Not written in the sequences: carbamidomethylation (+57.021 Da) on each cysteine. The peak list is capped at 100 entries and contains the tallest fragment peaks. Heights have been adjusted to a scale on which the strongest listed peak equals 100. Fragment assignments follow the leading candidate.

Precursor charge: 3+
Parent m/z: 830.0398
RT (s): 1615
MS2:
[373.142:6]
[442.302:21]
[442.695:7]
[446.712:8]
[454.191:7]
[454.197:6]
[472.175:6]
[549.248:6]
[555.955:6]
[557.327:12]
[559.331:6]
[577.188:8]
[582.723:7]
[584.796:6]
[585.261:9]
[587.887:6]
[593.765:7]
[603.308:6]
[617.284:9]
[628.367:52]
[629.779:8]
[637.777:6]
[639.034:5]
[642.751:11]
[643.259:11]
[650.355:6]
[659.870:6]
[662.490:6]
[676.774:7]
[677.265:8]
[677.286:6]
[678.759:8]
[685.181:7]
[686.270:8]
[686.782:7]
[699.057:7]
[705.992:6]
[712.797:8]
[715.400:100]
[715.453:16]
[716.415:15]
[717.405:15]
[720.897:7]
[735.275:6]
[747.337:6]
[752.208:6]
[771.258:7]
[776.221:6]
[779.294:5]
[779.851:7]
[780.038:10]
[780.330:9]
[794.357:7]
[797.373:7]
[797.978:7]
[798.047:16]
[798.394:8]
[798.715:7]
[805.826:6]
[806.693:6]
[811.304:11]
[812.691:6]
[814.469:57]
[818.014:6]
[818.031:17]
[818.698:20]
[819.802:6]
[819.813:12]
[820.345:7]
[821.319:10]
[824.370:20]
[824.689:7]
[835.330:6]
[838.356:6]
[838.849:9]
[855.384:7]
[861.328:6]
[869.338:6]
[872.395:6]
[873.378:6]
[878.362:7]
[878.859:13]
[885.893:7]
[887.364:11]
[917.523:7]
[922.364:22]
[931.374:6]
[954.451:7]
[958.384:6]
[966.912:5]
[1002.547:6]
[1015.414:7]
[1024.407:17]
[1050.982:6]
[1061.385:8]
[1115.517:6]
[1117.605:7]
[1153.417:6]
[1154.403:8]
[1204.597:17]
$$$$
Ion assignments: y4 = 442.302 | y5 = 557.327 | y6 = 628.367 | y7 = 715.400 | y8 = 814.469 | y10 = 1002.547 | y12 = 1204.597 | y17(2+) = 885.893 | y20(2+) = 1050.982 | y21(2+) = 1115.517 | b5 = 617.284 | b11(2+) = 642.751 | b12(2+) = 686.270 | b16(2+) = 887.364 | b10-H2O = 1153.417 | b10-NH3 = 1154.403 | b11-H3PO4(2+) = 593.765 | b12-H2O(2+) = 677.265 | b13-NH3(2+) = 735.275 | b16-H3PO4(2+) = 838.356 | b16-H2O(2+) = 878.362 | b16-NH3(2+) = 878.859 | b17-NH3(2+) = 922.364 | parent-H3PO4(3+) = 797.373 | parent-NH3(3+) = 824.370
Possible identities:
1. EEETKTS[+79.9663]NGDLSDSTVSADPVVK (prob. 0.65)
2. EEETKT[+79.9663]SNGDLSDSTVSADPVVK (prob. 0.20)
3. EEET[+79.9663]KTSNGDLSDSTVSADPVVK (prob. 0.15)
Source protein: WASH complex subunit 4 (WASHC4, Q2M389); Protein positions: 1151-1173; Species: Homo sapiens

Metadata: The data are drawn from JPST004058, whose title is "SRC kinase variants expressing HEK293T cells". Taxon: Homo sapiens. Conditions of this sample: strain: HEK293T; material: cell lysate; extract: TiO2 phosphopeptide enrichment. Digest: trypsin.